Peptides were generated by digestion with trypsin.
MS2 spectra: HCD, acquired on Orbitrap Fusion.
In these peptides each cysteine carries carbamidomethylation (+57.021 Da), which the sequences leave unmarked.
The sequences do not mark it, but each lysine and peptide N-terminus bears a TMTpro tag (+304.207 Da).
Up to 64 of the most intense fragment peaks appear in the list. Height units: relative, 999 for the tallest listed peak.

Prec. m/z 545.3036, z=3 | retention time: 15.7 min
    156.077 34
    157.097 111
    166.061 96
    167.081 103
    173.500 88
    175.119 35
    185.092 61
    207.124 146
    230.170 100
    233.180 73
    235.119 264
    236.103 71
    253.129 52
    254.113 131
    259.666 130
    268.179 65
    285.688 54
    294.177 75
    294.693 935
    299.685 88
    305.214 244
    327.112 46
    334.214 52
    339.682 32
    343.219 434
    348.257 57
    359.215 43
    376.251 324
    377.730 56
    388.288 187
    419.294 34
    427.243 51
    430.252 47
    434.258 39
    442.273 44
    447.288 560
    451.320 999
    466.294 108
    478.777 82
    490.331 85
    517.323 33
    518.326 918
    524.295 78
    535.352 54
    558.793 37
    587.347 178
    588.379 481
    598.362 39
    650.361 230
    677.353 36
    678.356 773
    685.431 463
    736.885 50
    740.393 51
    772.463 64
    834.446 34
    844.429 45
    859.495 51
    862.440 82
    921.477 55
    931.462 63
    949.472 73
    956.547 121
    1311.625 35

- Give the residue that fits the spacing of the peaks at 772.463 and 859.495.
  The two peaks differ by 87.032; this matches serine (S), residue mass 87.032.

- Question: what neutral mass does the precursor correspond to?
  Take the m/z, subtract 1.00728, multiply what remains by 3, and you get 1632.889 Da.

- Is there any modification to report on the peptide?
  No modifications to list.

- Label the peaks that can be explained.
  y1 +K = 451.320, y2 +H = 588.379, y2^2 = 294.693, y3 +P = 685.431, y3^2 = 343.219, y4 +S = 772.463, y5 +S = 859.495, y5^2 = 430.252, y6 +P = 956.547, y6^2 = 478.777, y7^2 +C = 558.793, b1 +A = 376.251, b2 +A = 447.288, b3 +A = 518.326, b4 +C = 678.356, b6 +PS = 862.440, b7 +S = 949.472, y4-H2O^2 = 377.730, b6-H2O = 844.429, b7-H2O = 931.462, a1 = 348.257, a2 = 419.294, a3 = 490.331, a4 = 650.361, a6 = 834.446, a7 = 921.477, internal PS-CO = 157.097, internal PS-H2O = 167.081, internal PS = 185.092, internal PH-CO = 207.124, internal PH = 235.119, intact tag = 305.214

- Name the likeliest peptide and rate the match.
    AAACPSSPHK | 99%

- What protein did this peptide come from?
  SLIT-ROBO Rho GTPase activating protein 3 (Srgap3, A0A8I6GHT9), residues 894 to 903.

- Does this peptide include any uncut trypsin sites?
  No site was missed.